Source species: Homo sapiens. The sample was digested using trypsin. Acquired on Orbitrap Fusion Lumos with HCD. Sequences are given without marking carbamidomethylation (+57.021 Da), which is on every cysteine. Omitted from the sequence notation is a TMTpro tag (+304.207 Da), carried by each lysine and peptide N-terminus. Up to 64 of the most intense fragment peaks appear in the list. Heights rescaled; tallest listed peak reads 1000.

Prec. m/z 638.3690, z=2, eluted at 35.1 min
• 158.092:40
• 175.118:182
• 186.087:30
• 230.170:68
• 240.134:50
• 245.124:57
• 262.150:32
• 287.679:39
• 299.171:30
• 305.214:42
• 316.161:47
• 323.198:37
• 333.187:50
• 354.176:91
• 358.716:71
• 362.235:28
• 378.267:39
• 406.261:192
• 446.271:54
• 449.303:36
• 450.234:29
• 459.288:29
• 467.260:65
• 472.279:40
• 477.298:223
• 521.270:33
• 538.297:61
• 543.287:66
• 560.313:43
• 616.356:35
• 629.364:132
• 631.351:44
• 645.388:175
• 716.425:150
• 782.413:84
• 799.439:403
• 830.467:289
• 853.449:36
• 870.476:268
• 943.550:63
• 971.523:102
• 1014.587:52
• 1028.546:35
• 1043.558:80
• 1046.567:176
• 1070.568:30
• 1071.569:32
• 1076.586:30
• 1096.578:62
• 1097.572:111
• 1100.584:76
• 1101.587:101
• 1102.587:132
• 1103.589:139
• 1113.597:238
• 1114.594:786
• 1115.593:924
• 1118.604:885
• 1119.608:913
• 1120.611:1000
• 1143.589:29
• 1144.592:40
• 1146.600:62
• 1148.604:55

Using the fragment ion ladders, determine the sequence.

Converting the precursor at m/z 638.3690 (2+) to neutral mass gives 1274.723 Da.

y fragments, read from the C-terminus, starting with one water and one proton (19.018):
y1 175.118: +156.100 = R
y2 262.150: +87.032 = S
y3 333.187: +71.037 = A
y4 446.271: +113.084 = L/I
y5 560.313: +114.042 = N
y6 631.351: +71.038 = A
y8 799.439: +168.088 = possibly A + P (order not shown)
y9 870.476: +71.037 = A
Whole peptide (MH+) minus the last y ion: 405.25 = T with the terminal +304.21

b ions in order from the N-terminus, measured from a proton (1.007):
b1 406.261: +405.254 = T with the terminal +304.21
b2 477.298: +71.037 = A
b4 645.388: +168.090 = possibly A + P (order not shown)
b5 716.425: +71.037 = A
b6 830.467: +114.042 = N
b7 943.550: +113.083 = L/I
b8 1014.587: +71.037 = A
Remainder from the last b ion to MH+ minus water: 243.13 = possibly R + S (order not shown)

That gives TA{168.090}ANLASR; these steps do not settle the rest. Leu and Ile weigh the same, so both are written L.

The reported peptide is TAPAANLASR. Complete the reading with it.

PA weighs 168.090, for the gap of 168.090.
Its calculated mass is 1274.727 Da, and the precursor gives 1274.723.

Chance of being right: 99%
Fragment annotation: 158.092: y1-17; 175.118: y1; 240.134: internal APA; 245.124: y2-17; 262.150: y2; 299.171: internal ANL; 305.214: whole tag; 316.161: y3-17; 333.187: y3; 354.176: internal PAAN; 378.267: a1; 406.261: b1; 446.271: y4; 449.303: a2; 459.288: b2-18; 467.260: internal PAANL; 477.298: b2; 538.297: internal PAANLA; 543.287: y5-17; 560.313: y5; 629.364: precursor-18^2; 631.351: y6; 645.388: b4; 716.425: b5; 782.413: y8-17; 799.439: y8; 830.467: b6; 853.449: y9-17; 870.476: y9; 943.550: b7; 1014.587: b8